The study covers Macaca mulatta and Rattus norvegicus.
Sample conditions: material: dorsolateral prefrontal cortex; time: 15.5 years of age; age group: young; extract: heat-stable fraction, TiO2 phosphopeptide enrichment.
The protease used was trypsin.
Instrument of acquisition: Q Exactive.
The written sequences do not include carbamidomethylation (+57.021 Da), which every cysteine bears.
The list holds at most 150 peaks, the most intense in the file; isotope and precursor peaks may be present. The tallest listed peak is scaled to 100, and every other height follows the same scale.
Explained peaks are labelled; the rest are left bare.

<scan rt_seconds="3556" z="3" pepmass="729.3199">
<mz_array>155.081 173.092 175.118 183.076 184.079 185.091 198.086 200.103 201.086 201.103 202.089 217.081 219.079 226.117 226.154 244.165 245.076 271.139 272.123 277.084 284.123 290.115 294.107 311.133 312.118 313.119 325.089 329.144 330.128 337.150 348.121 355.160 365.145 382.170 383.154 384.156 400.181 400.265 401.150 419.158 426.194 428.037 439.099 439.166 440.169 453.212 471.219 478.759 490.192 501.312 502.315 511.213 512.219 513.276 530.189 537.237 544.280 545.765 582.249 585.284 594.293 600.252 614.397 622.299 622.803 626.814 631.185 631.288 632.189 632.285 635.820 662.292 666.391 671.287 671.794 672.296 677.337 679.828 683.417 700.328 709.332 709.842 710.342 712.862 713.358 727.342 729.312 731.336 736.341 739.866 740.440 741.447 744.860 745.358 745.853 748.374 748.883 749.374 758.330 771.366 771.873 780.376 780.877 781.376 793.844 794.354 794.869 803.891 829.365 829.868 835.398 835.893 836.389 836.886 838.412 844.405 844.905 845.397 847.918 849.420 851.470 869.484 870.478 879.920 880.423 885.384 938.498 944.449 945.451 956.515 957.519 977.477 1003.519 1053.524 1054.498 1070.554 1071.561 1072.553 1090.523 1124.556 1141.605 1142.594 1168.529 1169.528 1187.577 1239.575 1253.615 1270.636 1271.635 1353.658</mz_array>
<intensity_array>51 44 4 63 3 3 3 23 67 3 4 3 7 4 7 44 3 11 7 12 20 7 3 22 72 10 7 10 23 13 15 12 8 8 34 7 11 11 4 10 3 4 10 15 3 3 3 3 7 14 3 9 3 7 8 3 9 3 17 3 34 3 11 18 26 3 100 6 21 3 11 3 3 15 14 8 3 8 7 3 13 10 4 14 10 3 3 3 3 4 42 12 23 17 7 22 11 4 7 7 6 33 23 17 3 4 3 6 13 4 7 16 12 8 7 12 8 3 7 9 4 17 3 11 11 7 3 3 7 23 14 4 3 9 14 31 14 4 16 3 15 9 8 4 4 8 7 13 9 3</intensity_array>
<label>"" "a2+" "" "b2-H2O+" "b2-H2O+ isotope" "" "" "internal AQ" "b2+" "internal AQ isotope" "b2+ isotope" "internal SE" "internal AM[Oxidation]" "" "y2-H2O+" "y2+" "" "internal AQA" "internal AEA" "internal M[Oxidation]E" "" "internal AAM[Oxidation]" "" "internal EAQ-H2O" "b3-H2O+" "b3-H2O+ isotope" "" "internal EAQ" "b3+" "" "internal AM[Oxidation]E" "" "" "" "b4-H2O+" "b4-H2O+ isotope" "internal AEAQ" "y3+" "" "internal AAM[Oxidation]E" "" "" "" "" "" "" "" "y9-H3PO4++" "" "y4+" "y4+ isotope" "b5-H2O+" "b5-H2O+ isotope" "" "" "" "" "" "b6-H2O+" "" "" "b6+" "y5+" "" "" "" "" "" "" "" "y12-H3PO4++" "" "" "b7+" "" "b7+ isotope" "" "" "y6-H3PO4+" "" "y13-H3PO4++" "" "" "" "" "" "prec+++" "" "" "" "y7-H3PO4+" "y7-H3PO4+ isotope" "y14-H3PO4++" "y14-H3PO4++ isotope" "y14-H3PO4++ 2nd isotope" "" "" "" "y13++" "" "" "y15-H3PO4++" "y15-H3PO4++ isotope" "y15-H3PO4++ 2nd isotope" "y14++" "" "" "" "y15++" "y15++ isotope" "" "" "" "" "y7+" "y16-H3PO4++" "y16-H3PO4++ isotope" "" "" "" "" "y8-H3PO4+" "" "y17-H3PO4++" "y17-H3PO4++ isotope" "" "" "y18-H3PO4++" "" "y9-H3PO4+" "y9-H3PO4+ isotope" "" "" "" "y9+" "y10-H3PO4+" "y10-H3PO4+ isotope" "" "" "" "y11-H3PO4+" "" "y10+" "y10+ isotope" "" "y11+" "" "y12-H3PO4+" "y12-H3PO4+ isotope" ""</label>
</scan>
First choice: EAEAQAAM[Oxidation]EANSEGS[Phospho]LTRPK
Estimated probability: 0.99
Alternative assignments: none
Molecular formula: C84H141N26O38PS | Monoisotopic mass: 2184.9358 Da | Precursor error: +0.9 ppm | Bond coverage: 13 of 19 | Neutral mass: 2184.938 Da | Order taken from the database: E1-A2, A4-Q5, M8-E9, S12-E13, G14-S15, P19-K20